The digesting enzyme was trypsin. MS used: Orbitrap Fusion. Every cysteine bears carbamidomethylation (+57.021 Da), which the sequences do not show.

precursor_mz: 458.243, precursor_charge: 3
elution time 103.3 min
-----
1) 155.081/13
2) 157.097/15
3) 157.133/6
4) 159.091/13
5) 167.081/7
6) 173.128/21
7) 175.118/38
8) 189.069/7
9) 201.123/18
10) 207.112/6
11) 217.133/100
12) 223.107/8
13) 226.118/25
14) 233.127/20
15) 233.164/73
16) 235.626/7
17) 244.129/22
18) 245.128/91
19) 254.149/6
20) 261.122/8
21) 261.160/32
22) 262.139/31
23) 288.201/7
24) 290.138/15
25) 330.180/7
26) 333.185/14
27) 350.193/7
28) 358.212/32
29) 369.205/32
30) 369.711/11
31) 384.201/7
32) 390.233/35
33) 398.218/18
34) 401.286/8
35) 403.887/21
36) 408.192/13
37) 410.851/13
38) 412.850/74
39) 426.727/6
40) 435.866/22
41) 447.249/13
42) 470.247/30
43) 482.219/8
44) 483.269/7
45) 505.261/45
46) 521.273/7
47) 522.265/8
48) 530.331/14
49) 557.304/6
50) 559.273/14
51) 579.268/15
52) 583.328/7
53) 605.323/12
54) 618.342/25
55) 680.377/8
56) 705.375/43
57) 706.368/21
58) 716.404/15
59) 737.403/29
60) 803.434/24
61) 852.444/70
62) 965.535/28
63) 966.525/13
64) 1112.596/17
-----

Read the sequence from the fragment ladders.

Converting the precursor at m/z 458.243 (3+) to neutral mass gives 1371.707 Da.

We read the y series from the C-terminus, starting from water plus a proton (19.018):
y2 262.139: +243.121 = possibly D + K, or R + S
y3 390.233: +128.094 = K
y4 505.261: +115.028 = D
y5 618.342: +113.081 = L/I
y6 705.375: +87.033 = S
y7 852.444: +147.069 = F
y8 965.535: +113.091 = L/I
y9 1112.596: +147.061 = F
Delta mass, final y ion to intact peptide (MH+): 260.12 = possibly L/I + M(+15.99), or P + Y

Beginning at a proton (1.007), read the b ions from the N-terminus:
b2 261.122: +260.115 = possibly L/I + M(+15.99), or P + Y
b3 408.192: +147.070 = F
b4 521.273: +113.081 = L/I

Reading, N- to C-terminus: [260.115 Da]FLFSLDK[243.121 Da] (unresolved stretches are given as masses). Leu and Ile weigh the same, so both are written L.

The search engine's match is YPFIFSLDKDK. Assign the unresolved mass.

The gap of 260.115 is YP, calculated 260.116.
The gap of 243.121 is DK, calculated 243.122.
Whole peptide: calculated 1371.707 Da, measured 1371.707.

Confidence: 0.99
Assigned peaks:
262.139 → y2
390.233 → y3
505.261 → y4
618.342 → y5
705.375 → y6
852.444 → y7
426.727 → y7++
965.535 → y8
483.269 → y8++
1112.596 → y9
605.323 → y10++
403.887 → y10+++
261.122 → b2
408.192 → b3
521.273 → b4
244.129 → y2-H2O
233.127 → a2
358.212 → internal PFI